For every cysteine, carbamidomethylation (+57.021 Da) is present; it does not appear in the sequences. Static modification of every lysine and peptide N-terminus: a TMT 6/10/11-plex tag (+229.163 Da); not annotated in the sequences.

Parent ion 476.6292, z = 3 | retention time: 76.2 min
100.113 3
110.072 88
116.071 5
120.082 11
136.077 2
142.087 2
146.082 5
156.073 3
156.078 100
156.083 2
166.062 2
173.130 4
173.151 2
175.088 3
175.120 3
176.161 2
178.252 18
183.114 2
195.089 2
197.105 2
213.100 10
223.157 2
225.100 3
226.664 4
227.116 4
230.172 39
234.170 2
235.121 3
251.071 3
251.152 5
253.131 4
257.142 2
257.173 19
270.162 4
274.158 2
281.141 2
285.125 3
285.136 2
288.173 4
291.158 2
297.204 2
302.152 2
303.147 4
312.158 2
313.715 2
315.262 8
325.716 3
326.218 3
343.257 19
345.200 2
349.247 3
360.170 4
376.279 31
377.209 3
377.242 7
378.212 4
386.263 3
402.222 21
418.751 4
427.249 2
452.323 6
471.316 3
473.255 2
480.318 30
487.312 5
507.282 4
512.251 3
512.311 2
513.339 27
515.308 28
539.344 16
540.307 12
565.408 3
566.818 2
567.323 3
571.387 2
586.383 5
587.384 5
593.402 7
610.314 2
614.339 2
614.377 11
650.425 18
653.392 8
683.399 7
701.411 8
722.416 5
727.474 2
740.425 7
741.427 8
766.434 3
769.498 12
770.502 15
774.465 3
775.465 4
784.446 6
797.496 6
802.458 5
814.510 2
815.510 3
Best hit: GDLVSTLHK
Confidence in the match: 99%
Mods: only the fixed ones; Formula: C58[13C]8H112N14[15N]2O18; Bond coverage: 7 of 8; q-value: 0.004; Source protein: Adenosylhomocysteinase (ahcY, B8G010); Species: Desulfitobacterium hafniense; Termini: one end was not made by the enzyme; Order taken from the database: G1-D2
Annotated peaks: immonium H 110.07, tag ion 230.17, y2^2 257.17, y3^2 313.72, y1 376.28, b2 402.22, a3 487.31, y2 513.34, b3 515.31, a4 586.38, b4 614.38, b5-H2O 683.40, b5 701.41, y4 727.47, a6 774.47, b6-H2O 784.45, b6 802.46, y5 814.51

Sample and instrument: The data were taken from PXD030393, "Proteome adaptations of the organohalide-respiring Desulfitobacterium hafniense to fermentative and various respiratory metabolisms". Sample: Desulfitobacterium hafniense DCB-2. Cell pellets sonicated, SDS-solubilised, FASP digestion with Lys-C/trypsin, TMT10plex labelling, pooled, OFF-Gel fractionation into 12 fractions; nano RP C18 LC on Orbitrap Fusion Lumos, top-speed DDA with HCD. Sample details: strain: DCB-2; material: cells; extract: OFF-Gel peptide fraction; fraction: 10. Enzymatic digestion was performed using trypsin. MS2 spectra: HCD, acquired on Orbitrap Fusion Lumos.